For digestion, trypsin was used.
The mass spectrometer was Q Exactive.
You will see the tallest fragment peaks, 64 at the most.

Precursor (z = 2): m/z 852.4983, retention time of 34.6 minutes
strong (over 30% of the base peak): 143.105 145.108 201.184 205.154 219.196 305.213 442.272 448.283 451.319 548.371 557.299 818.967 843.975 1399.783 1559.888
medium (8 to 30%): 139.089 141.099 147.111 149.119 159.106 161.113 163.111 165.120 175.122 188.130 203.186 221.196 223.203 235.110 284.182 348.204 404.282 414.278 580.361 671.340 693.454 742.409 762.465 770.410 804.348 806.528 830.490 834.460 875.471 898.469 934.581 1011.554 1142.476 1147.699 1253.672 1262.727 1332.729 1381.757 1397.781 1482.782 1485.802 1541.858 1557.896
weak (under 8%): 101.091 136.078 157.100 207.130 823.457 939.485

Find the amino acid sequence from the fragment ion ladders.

With m/z 852.4983 and charge 2+, the precursor has a neutral mass of 1702.982 Da.

y ladder, read from the C-terminal end, beginning with water plus a proton (19.018):
y1 451.319: +432.301 = K(+304.21)
y2 580.361: +129.042 = E
y4 806.528: +226.167 = a mass that would fit L/I + L/I
y5 934.581: +128.053 = Q
y7 1147.699: +213.118 = tentatively G + R, or N + V, order unknown
y8 1262.727: +115.028 = D
Subtracting the last y ion from MH+: 441.26 = H with the terminal +304.21

Reading the b ions from the N-terminus, with a proton (1.007) as the start:
b1 442.272: +441.265 = H with the terminal +304.21
b2 557.299: +115.027 = D
b3 671.340: +114.041 = N
b4 770.410: +99.070 = V
b5 898.469: +128.059 = Q
b6 1011.554: +113.085 = L/I
b8 1253.672: +242.118 = tentatively E + L/I, or N + Q, order unknown
Remainder from the last b ion to MH+ minus water: 432.31 = K(+304.21)

Given the precursor mass, the b ion at 1011.554 and the y ion at 580.361 break bonds that are 113.08 apart: L/I

It matches (itraq8)-HDNVQILEK(itraq8), which is 1702.983 Da by calculation. The steps do not tell L from I, so the letters chosen there are not shown by the ladders.

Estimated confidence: confident, 99%
Fragment annotation:
ion	m/z
whole tag	305.21
a(1)	414.28
b(1)	442.27
y(1)	451.32
b(2)	557.30
y(2)	580.36
b(3)	671.34
b(4)	770.41
y(4)	806.53
b(5)	898.47
y(5)	934.58
b(6)	1011.55
y(7)	1147.70
b(8)	1253.67
y(8)	1262.73